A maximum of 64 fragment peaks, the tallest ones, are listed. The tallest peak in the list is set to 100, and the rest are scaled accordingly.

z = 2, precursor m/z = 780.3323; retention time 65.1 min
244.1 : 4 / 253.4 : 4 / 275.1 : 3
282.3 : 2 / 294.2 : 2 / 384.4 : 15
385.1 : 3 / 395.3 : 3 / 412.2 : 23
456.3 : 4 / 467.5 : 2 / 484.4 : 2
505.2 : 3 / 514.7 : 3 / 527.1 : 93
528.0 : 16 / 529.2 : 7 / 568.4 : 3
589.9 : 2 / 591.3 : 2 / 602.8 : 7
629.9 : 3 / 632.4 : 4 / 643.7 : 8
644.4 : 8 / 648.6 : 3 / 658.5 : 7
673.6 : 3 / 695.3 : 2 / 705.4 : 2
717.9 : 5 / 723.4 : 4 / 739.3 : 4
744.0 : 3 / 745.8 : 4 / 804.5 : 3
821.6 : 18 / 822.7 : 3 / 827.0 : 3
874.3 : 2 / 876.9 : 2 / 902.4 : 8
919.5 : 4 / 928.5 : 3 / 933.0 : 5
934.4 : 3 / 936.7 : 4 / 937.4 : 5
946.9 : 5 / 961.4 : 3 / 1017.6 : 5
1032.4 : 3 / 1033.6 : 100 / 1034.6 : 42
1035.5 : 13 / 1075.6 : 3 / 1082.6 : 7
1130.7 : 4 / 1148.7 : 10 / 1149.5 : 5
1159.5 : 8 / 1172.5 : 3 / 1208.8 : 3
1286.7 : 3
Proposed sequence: C(pyrocam)MHDPDYEQLLR
Chance of being right: 0.75
Observed mass: 1558.650 Da
Fragment annotation: y8 at 1033.6; b4 at 527.1; y8 13C at 1034.6; b3 at 412.2; y6 at 821.6; b4 13C at 528.0; y3-NH3 or a3 at 384.4; y9 at 1148.7; b7 at 902.4; b9 at 1159.5; y5 at 658.5; y7 at 936.7; y9-H2O at 1130.7; y7-NH3 at 919.5; b6 at 739.3; y6-NH3 at 804.5; y6 13C at 822.7; b2 at 275.1

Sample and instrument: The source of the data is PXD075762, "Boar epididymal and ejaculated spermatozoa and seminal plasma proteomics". Biological source: Sus scrofa domesticus. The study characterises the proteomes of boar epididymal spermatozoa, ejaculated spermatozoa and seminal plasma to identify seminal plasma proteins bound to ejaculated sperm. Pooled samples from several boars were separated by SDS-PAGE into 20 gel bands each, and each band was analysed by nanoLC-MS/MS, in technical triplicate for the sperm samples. The sample: strain: Pietrain; material: epididymal spermatozoa; health: mature fertile; fraction: gel band 18; extract: SDS extraction, SDS-PAGE in-gel tryptic digest. Peptides were generated by digestion with trypsin. Instrument: LTQ Orbitrap Velos, CID. Fragment tolerance: 0.5 m/z.